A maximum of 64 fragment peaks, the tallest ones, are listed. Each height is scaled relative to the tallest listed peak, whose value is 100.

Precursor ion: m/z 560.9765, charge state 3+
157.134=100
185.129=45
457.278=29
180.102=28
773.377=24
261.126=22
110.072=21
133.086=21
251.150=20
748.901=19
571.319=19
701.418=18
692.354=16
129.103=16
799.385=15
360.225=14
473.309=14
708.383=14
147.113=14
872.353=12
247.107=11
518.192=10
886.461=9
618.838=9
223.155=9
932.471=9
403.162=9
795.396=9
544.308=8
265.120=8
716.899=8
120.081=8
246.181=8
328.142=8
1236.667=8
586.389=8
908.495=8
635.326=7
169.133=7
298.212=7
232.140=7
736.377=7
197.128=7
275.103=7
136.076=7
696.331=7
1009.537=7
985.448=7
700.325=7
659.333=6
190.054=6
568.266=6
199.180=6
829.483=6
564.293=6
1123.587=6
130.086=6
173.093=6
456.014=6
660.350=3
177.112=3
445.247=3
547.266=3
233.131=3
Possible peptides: {"AIIM[Oxidation]LNTSLHNPNVK": 0.99}
PTMs: oxidation on M4; Chemical formula: C73H125N21O22S; Precursor error: +2.8 ppm; Backbone bonds with an ion: 12 of 14; Protein: Cytohesin-1 (CYTH1, Q15438); Residues: 192-206; Taxon: Homo sapiens; Stretches of unproven order: A1-I2, S8-L9
Marked peaks: 110.07 is Imm-H; 129.10 is y1-H2O; 130.09 is y1-NH3; 147.11 is y1; 157.13 is a2; 185.13 is b2; 223.16 is internal LH-CO; 233.13 is internal IM[Oxidation]-CO; 246.18 is y2; 251.15 is internal LH; 261.13 is internal IM[Oxidation]; 298.21 is b3; 360.23 is y3; 445.25 is b4; 457.28 is y4; 571.32 is y5; 618.84 is y11^2; 692.35 is y12^2; 708.38 is y6; 716.90 is y13-CH4SO^2; 748.90 is y13^2; 908.50 is y8; 1009.54 is y9; 1123.59 is y10; 1236.67 is y11

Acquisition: Source species: Homo sapiens. Ions fragmented via HCD.